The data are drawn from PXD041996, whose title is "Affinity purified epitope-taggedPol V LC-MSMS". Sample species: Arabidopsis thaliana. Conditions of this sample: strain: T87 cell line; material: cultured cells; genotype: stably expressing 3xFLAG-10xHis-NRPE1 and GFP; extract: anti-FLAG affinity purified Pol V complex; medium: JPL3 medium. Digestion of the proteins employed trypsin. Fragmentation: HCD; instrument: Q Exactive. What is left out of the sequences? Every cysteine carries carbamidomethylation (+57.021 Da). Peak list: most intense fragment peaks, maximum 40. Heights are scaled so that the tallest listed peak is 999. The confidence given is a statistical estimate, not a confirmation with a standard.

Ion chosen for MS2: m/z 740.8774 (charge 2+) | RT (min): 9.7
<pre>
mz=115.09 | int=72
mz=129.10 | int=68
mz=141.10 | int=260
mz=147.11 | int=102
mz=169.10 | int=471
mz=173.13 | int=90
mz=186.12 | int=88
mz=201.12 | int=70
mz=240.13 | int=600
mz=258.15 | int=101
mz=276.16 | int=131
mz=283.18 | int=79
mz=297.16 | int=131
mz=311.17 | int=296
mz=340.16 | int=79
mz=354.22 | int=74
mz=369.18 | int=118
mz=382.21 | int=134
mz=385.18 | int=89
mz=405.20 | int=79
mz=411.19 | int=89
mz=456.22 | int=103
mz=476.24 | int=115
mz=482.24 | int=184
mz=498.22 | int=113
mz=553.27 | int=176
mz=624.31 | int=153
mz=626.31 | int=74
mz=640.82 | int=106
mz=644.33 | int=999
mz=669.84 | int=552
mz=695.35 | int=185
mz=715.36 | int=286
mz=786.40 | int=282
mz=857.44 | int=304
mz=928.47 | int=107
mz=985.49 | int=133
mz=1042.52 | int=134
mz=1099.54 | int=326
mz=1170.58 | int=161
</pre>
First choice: AAPAAGGGAAAAPAAEEK [very high]
Chemical formula: C62H101N19O23 | Theoretical neutral mass: 1479.7318 Da | Precursor error: +5.7 ppm | Matched intensity: 87% | Cleavages seen: 15 of 17 | Measured neutral mass: 1479.740 Da | Termini: one end was not made by the enzyme | Order taken from the database: P13-A14
Peak labels: 147.11: y1 | 276.16: y2 | 405.20: y3 | 476.24: y4 | 644.33: y6 | 715.36: y7 | 786.40: y8 | 857.44: y9 | 928.47: y10 | 985.49: y11 | 1042.52: y12 | 1099.54: y13 | 1170.58: y14 | 669.84: y16(2+) | 240.13: b3 | 311.17: b4 | 382.21: b5 | 553.27: b8 | 624.31: b9 | 695.35: b10 | 129.10: y1-H2O | 258.15: y2-H2O | 626.31: y6-H2O | 115.09: a2 | 283.18: a4 | 141.10: int. AP-CO | 169.10: int. AP | 297.16: int. PAAG | 369.18: int. PAAE | 498.22: int. PAAEE